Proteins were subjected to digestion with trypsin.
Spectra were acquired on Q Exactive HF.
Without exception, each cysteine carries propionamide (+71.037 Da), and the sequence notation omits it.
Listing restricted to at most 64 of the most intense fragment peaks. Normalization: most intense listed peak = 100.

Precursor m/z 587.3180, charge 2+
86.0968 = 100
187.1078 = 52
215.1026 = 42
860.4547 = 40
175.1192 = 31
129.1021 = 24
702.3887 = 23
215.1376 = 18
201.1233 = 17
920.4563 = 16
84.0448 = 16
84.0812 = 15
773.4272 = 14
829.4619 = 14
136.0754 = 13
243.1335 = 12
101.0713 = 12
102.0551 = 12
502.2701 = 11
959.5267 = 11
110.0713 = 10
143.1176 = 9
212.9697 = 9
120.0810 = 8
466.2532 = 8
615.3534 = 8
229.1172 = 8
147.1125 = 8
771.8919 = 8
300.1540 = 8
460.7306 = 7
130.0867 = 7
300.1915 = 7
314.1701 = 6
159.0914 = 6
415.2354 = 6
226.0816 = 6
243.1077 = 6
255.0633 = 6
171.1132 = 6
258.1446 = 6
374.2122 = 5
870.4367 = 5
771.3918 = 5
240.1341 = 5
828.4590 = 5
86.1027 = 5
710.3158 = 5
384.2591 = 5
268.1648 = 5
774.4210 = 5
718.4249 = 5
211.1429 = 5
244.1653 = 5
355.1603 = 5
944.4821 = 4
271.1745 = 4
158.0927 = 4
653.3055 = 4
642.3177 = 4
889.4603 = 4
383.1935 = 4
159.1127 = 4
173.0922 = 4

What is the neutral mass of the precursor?
1172.621 Da [(m/z − 1.00728) × 2].

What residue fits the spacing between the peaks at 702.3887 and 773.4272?
The residue matching the gap of 71.0385 is alanine (A), residue mass 71.0371.

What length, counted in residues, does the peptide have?
11 amino acid residues.

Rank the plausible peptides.
DVVSASLQQAR [90%]

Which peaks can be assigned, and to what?
imm(Q-NH3): 84.04
imm(L/I): 86.10
imm(Q): 101.07
y1-NH3: 158.09
y1: 175.12
a2: 187.11
int SL: 201.12
b2: 215.10
int VSA-H2O: 240.13
int VSA: 258.14
b3: 314.17
y3: 374.21
b4-H2O: 383.19
y4: 502.27
y5: 615.35
y6: 702.39
y7: 773.43
y8: 860.45
y9: 959.53

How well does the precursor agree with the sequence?
The mass error is +5.5 ppm, as the calculated m/z is 587.3148.

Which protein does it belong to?
Vacuolar fusion protein MON1 homolog A (MON1A, Q17QV2), residues 304 to 314.